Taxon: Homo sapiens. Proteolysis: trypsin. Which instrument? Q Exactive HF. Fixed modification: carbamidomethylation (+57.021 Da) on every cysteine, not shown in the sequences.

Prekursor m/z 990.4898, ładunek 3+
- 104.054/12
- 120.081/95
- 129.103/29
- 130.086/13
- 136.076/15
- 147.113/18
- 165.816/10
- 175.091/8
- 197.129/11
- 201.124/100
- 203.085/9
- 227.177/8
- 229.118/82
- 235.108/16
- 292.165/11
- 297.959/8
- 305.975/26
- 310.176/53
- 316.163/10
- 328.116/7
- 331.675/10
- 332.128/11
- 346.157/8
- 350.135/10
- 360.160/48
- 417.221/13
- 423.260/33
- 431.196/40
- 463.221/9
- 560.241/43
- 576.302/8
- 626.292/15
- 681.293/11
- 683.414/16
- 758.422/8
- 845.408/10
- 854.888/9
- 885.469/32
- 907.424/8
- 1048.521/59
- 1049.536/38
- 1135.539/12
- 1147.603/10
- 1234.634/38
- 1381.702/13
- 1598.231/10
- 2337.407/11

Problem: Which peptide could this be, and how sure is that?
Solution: DIMAEIYKNGPVEGAFSVYSDFLLYK [very strong, 99%]

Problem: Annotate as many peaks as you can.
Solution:
147.113 → y1
310.176 → y2
423.260 → y3
683.414 → y5
885.469 → y7
1147.603 → y9
1234.634 → y10
1381.702 → y11
229.118 → b2
360.160 → b3
431.196 → b4
560.241 → b5
1135.539 → b10
129.103 → y1-H2O
130.086 → y1-NH3
292.165 → y2-H2O
201.124 → a2
175.091 → internal MA-CO
197.129 → internal PV
203.085 → internal MA
227.177 → internal LL
235.108 → internal FS
332.128 → internal MAE
350.135 → internal SDF
463.221 → internal SDFL
104.054 → Imm-M
120.081 → Imm-F
136.076 → Imm-Y